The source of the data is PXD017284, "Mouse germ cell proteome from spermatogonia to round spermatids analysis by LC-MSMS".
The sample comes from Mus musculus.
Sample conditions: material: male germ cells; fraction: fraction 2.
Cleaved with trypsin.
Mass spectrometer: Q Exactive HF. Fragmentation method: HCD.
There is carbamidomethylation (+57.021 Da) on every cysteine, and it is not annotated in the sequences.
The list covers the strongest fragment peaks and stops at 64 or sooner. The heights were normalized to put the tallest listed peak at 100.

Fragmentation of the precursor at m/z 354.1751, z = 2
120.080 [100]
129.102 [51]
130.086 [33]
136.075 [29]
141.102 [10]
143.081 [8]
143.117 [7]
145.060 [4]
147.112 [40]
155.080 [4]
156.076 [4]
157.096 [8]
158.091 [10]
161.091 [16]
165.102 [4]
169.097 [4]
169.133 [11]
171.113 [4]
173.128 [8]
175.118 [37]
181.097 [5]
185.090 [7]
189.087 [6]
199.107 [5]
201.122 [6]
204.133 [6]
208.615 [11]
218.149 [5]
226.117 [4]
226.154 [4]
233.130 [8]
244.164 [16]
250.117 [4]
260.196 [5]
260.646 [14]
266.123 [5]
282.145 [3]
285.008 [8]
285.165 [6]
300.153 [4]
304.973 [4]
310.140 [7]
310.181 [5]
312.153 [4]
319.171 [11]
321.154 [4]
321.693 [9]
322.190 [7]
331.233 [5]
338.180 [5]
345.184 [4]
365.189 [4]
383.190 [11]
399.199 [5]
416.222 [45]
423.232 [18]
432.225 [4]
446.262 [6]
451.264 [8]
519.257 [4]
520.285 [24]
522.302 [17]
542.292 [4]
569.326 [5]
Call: SGFPSGR - 80%
Assigned peaks:
y1: 175.118
y3: 319.171
y4: 416.222
y4++: 208.615
b2: 145.060
y1-NH3: 158.091
y4-NH3: 399.199
F immonium: 120.080